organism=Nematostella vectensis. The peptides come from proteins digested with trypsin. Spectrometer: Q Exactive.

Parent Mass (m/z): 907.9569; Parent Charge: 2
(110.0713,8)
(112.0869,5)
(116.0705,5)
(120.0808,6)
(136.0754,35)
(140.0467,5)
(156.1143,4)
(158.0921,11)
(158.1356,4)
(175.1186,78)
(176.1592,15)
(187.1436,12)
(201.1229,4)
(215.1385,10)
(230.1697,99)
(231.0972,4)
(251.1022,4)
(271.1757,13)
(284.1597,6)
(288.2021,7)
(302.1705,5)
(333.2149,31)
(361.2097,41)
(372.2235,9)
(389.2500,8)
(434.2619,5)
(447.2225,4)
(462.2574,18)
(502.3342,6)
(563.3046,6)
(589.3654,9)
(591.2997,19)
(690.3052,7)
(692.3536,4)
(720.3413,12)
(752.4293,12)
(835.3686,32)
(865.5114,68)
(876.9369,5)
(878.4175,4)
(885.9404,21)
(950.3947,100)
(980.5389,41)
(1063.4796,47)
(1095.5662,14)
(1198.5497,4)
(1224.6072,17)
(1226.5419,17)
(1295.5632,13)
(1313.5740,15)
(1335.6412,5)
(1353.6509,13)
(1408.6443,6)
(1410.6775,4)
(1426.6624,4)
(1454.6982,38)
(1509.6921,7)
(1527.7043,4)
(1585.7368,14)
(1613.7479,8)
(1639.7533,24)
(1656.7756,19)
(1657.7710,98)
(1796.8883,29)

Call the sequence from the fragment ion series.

The 2+ precursor ion, m/z 907.9569, has neutral mass 1813.899 Da.

y series, C-terminal end first, starting from the mass of water plus a proton (19.018):
y1 175.1186: +156.1008 = R
y2 288.2021: +113.0835 = L/I
y3 389.2500: +101.0479 = T
y4 502.3342: +113.0842 = L/I
y5 589.3654: +87.0312 = S
y6 752.4293: +163.0639 = Y
y7 865.5114: +113.0821 = L/I
y8 980.5389: +115.0275 = D
y9 1095.5662: +115.0273 = D
y10 1224.6072: +129.0410 = E
y11 1353.6509: +129.0437 = E
y12 1454.6982: +101.0473 = T
Gap between the last y ion and the whole peptide (MH+): 360.21 = M with the terminal +229.16

b ladder, starting at 1.007 for a proton, read from the N-terminus:
b1 361.2097: +360.2024 = M with the terminal +229.16
b2 462.2574: +101.0477 = T
b3 591.2997: +129.0423 = E
b4 720.3413: +129.0416 = E
b5 835.3686: +115.0273 = D
b6 950.3947: +115.0261 = D
b7 1063.4796: +113.0849 = L/I
b8 1226.5419: +163.0623 = Y
b9 1313.5740: +87.0321 = S
b10 1426.6624: +113.0884 = L/I
b11 1527.7043: +101.0419 = T
Step from the last b ion to MH+ less water: 269.19 = a gap, perhaps L/I + R

The peptide (tmt)-MTEEDDIYSLTIR is the match, with a theoretical mass of 1813.897 Da. The masses do not tell L from I, so that choice is not read from the ladders.

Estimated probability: 0.99
Peaks accounted for: 950.3947 [b6], 230.1697 [tag ion], 175.1186 [y1], 865.5114 [y7], 1063.4796 [b7], 361.2097 [b1], 980.5389 [y8], 1454.6982 [y12], 136.0754 [Imm-Y], 835.3686 [b5], 333.2149 [a1], 591.2997 [b3], 462.2574 [b2], 1224.6072 [y10], 1226.5419 [b8], 1313.5740 [b9], 1095.5662 [y9], 1295.5632 [b9-H2O], 1353.6509 [y11], 271.1757 [y2-NH3], 187.1436 [int. LT-CO], 720.3413 [b4], 752.4293 [y6], 158.0921 [y1-NH3], 215.1385 [int. LT], 372.2235 [y3-NH3], 589.3654 [y5], 389.2500 [y3], 1509.6921 [b11-H2O], 288.2021 [y2], 502.3342 [y4], 284.1597 [int. SLT-H2O], 1408.6443 [b10-H2O], 563.3046 [a3], 434.2619 [a2], 302.1705 [int. SLT], 112.0869 [Imm-R-NH3], 1335.6412 [y11-H2O], 1426.6624 [b10], 201.1229 [int. SL], 251.1022 [int. YS], 1527.7043 [b11], 1198.5497 [a8], 231.0972 [int. TE]